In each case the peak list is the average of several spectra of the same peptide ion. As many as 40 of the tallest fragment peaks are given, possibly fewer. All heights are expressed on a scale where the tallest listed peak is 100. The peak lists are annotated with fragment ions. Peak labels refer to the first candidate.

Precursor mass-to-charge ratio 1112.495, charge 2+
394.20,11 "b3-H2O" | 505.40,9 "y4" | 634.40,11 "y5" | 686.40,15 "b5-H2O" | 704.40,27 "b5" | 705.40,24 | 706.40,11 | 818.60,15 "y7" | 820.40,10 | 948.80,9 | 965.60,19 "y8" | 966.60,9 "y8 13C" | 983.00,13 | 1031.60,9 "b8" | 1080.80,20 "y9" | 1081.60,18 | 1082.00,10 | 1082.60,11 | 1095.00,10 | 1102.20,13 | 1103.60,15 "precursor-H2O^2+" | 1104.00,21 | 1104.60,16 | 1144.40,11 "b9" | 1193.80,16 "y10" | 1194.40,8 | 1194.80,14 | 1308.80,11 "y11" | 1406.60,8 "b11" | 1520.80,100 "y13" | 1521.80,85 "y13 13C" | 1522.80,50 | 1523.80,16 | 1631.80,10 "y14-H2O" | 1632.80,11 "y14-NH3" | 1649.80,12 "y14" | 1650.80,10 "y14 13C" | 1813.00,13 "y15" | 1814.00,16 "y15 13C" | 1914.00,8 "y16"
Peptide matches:
* M(ox)YTYEPDDIDFLAENMIK 99%
Modified residues: oxidation on M1
Molecular formula: C99H146N20O34S2
Calculated monoisotopic mass: 2222.9752 Da
Intensity explained: 65%
Bond coverage: 11 of 17
Residues the ladder does not order: M1-Y2, P6-D7, L12-A13, N15-K18

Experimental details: The biological material was derived from Danio rerio. The method of fragmentation was CID. Expect fragment mass errors of up to 0.5 m/z.